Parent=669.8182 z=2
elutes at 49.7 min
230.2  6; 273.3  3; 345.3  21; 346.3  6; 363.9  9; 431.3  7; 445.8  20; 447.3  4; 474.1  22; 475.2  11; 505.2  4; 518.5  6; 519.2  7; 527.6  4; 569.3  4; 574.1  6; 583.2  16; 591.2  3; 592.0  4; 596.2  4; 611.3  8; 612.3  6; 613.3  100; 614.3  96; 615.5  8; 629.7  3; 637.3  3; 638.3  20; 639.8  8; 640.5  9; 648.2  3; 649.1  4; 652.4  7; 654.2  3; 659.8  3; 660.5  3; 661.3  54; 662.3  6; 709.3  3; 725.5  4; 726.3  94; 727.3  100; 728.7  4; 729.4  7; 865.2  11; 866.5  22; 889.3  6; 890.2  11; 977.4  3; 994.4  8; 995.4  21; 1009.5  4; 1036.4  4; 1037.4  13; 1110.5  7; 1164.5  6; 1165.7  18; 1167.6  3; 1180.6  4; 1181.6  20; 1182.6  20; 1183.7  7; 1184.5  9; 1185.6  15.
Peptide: (+229.16)-DEHDYFQR
Assignment confidence: 0.99
Other possibilities: none
Theoretical neutral mass: 1337.6203 Da | Precursor mass error: +1.1 ppm | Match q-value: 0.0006 | Measured neutral mass: 1337.622 Da | Residues whose order the peaks leave open: none
Ion assignments: 613.3: y4, 865.2: y6, 994.4: y7, 345.3: b1, 474.1: b2, 611.3: b3, 726.3: b4, 363.9: b4++, 889.3: b5, 1036.4: b6, 1164.5: b7, 596.2: y4-NH3, 977.4: y7-NH3, 583.2: a3

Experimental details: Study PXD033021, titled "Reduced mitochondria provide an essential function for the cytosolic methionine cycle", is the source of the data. Species sampled: Paratrimastix pyriformis. Experimental condition: material: cells; tmt channels: differential centrifugation subcellular fractions (LOPIT). The digestion used trypsin. Acquisition: CID on Orbitrap Fusion. Fragment masses are of low resolution, good to about 0.5 m/z.